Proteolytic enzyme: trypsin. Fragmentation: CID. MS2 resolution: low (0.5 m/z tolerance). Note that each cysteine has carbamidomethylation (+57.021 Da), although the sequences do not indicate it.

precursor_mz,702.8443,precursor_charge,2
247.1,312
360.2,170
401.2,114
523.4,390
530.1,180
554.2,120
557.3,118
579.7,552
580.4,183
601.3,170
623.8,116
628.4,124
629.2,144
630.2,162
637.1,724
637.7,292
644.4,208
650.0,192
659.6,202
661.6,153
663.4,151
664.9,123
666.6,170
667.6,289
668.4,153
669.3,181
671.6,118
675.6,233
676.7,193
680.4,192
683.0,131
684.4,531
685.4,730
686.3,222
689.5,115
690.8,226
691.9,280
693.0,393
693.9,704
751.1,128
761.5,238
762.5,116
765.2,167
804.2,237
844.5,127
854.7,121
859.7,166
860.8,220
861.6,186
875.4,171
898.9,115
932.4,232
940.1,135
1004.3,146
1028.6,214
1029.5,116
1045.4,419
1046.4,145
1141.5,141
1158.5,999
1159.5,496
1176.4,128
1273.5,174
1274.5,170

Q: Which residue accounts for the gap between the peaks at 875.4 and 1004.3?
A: Gap: 128.9 | Match: glutamate (E) | Residue mass: 129.0

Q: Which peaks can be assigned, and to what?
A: {"y2": 247.1, "y3": 360.2, "b3": 401.2, "b4": 530.1, "y5": 601.3, "precursor-H2O^2+": 693.9, "b6": 804.2, "y7": 875.4, "b7": 932.4, "y8": 1004.3, "b8": 1045.4, "b8 isotope": 1046.4, "b9-NH3": 1141.5, "b9": 1158.5, "b9 isotope": 1159.5, "b10": 1273.5, "b10 isotope": 1274.5}

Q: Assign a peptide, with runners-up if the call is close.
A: TLWENCQLLDL [high]

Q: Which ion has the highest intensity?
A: mz=1158.5; ion=b9; description=the first 9 residues (TLWENCQLL), charge 1+